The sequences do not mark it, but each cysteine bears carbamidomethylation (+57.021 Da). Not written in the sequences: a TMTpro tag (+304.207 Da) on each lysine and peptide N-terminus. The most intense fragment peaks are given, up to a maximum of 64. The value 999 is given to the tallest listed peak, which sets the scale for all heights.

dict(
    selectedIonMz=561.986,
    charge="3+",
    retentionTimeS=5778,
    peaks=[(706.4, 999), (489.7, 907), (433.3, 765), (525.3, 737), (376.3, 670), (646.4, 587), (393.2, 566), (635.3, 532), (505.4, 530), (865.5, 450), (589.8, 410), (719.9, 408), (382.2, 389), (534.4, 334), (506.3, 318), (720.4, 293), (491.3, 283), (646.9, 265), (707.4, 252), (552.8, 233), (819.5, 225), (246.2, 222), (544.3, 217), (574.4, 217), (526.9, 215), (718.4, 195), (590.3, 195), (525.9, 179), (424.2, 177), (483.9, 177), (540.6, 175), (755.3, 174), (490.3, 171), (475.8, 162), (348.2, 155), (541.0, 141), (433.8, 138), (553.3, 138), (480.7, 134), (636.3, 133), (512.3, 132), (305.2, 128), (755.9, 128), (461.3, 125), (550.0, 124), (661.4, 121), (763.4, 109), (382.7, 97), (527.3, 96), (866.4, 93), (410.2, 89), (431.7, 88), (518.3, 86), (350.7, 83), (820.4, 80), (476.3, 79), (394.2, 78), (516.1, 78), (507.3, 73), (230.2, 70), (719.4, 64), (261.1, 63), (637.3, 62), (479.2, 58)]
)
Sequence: GVLSGM[Oxidation]IAELFAR - 0.99
Modified residues: oxidation on M6
Matched intensity: 59%
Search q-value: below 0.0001
Protein: Enhanced intracellular survival protein (KY5_3702, A0A291QA97)
Residues: 93-105
Taxon: Streptomyces formicae
Precursor neutral mass: 1682.936 Da
Annotated peaks:
246.2,y2
393.2,y3
394.2,y3 M+1
410.2,y7++
424.2,b6-H2O++
433.3,b6++ or a2
461.3,b2
483.9,y8++
489.7,b7++
506.3,y4
507.3,y4 M+1
512.3,y9++
525.3,b8++
574.4,b3
589.8,b9++
635.3,y5
636.3,y5 M+1
646.4,b10++
661.4,b4
706.4,y6
707.4,y6 M+1
718.4,b5
719.4,b5 M+1
719.9,b11++
755.3,b12++
819.5,y7
820.4,y7 M+1
865.5,b6
866.4,b6 M+1

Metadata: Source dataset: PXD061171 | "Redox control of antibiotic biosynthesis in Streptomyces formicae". Taxon: Streptomyces formicae. Sample conditions: material: whole-cell biomass; medium: SFM agar; time: 5 days growth. The digestion used trypsin. Instrument and fragmentation method: Orbitrap Eclipse, CID. Expect fragment mass errors of up to 0.5 m/z.